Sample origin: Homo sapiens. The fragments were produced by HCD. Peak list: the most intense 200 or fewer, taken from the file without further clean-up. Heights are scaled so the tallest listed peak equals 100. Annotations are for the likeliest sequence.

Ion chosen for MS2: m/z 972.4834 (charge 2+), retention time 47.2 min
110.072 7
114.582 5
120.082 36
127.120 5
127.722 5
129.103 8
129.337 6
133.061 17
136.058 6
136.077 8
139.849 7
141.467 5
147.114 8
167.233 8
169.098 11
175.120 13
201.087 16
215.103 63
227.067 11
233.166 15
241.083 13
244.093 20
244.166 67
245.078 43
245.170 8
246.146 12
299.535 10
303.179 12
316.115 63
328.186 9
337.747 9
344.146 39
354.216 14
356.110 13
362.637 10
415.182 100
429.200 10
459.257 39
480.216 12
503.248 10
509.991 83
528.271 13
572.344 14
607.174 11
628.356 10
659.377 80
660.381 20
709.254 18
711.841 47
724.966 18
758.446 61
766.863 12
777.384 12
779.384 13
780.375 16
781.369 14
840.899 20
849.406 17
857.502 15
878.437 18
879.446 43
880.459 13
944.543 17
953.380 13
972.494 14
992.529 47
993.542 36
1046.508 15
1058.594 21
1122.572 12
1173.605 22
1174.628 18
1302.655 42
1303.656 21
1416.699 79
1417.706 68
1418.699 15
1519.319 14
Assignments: 129.103 y1-H2O, 147.114 y1, 201.087 int EA, 215.103 b2, 227.067 int DE-H2O, 244.093 int NE, 244.166 y2, 245.078 int DE, 245.170 y2 13C, 316.115 int DEA, 344.146 b3, 354.216 y3-H2O, 415.182 b4, 429.200 int DEAI, 459.257 y4, 528.271 b5, 572.344 y5, 659.377 y6, 660.381 y6 13C, 758.446 y7, 857.502 y8, 944.543 y9, 1058.594 y10, 1173.605 y11, 1302.655 y12, 1303.656 y12 13C, 1416.699 y13, 1417.706 y13 13C, 1418.699 y13 13C2
Peptide call: VDEAINEDNSVVSLSQPK
Estimated confidence: near certain
Modifications: none
Formula: C81H134N22O33
Organism: Homo sapiens
Residues whose order the peaks leave open: V1-D2, S15-Q16